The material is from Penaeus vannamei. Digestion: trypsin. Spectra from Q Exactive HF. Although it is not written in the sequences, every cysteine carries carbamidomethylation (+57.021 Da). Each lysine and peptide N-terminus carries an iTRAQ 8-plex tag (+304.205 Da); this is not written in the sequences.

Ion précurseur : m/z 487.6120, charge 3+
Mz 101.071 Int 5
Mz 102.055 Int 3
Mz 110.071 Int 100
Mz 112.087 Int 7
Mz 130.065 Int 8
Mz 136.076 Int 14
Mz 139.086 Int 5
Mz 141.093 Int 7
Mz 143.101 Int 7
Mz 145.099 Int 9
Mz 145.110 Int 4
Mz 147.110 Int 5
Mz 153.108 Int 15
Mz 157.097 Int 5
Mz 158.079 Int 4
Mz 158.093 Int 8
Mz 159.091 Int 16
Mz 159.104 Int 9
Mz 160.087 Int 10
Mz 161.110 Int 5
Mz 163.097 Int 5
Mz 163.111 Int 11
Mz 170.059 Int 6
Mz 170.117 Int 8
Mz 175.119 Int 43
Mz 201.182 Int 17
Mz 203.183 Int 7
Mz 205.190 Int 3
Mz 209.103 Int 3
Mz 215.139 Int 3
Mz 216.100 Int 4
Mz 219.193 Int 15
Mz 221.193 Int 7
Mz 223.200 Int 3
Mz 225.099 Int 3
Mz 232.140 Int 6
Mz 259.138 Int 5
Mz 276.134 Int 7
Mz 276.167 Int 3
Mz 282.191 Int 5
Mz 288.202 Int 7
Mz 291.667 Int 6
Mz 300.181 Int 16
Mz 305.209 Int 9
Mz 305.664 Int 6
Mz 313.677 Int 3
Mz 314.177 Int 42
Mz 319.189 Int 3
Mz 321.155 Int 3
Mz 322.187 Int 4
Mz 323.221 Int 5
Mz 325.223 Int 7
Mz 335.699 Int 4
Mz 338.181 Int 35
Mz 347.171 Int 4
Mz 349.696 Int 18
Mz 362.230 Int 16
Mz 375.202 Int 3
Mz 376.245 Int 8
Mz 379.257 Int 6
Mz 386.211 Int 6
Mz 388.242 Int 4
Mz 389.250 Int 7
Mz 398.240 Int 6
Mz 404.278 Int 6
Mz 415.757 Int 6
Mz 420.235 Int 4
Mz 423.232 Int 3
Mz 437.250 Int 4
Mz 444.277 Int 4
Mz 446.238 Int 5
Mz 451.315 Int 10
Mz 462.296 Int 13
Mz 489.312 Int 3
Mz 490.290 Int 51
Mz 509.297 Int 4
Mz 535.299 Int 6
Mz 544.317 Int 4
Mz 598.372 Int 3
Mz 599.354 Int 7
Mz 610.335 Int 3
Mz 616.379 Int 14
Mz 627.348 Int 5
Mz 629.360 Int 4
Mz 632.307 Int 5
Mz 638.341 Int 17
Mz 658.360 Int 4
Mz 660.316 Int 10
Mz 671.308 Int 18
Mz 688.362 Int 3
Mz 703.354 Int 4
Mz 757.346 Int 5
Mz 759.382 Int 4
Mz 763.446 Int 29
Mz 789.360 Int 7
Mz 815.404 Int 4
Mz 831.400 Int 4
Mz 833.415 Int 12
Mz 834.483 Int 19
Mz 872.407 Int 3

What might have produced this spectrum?
GQHAFQVITR (99%)

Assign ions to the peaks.
101.071 -> immonium Q | 110.071 -> immonium H | 112.087 -> immonium R-NH3 | 158.093 -> y1-NH3 | 175.119 -> y1 | 209.103 -> int. HA | 215.139 -> int. IT | 259.138 -> y2-NH3 | 276.134 -> int. FQ | 276.167 -> y2 | 300.181 -> y5-NH3++ | 305.664 -> b3-NH3++ | 314.177 -> b3++ | 347.171 -> int. AFQ | 349.696 -> b4++ | 362.230 -> b1 | 375.202 -> int. FQV | 389.250 -> y3 | 423.232 -> b5++ | 446.238 -> int. AFQV | 462.296 -> a2 | 490.290 -> b2 | 598.372 -> y5-H2O | 599.354 -> a3 | 616.379 -> y5 | 627.348 -> b3 | 763.446 -> y6 | 834.483 -> y7